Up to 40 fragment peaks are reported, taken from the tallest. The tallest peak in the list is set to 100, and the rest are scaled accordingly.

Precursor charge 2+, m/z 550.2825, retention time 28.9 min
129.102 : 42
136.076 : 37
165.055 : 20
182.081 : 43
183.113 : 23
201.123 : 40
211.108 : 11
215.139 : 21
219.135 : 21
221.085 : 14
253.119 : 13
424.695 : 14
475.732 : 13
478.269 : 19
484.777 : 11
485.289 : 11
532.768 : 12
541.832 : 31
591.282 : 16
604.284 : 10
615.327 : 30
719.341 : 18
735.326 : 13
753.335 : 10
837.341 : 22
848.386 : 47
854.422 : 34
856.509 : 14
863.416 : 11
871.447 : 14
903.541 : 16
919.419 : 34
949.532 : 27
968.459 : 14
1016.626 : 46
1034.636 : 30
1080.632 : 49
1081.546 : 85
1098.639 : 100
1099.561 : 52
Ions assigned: [(1099.561, "prec"), (201.123, "a2"), (854.422, "y7-17"), (615.327, "y5"), (219.135, "y2"), (478.269, "y4"), (968.459, "b8"), (871.447, "y7"), (735.326, "b6-18"), (475.732, "b8-18^2+"), (863.416, "b7-18"), (211.108, "b2-18"), (604.284, "b5-18"), (753.335, "b6")]
Possible sequences:
* EVQQHMKSL (prob. 99%)
PTMs: none; Monoisotopic mass: 1098.5492 Da; Bond coverage: 6 of 8; Protein match: WD repeat-containing protein 72 (WDR72, Q3MJ13)

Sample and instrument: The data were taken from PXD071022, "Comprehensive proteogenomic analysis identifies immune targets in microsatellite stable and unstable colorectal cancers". The biological material was derived from Homo sapiens. The sample: material: primary tumor tissue (large intestine); clinical group: colorectal adenocarcinoma; extract: HLA class I peptides (W6/32 immunoprecipitation). No protease was used to prepare these peptides. Instrument used: Orbitrap Ascend.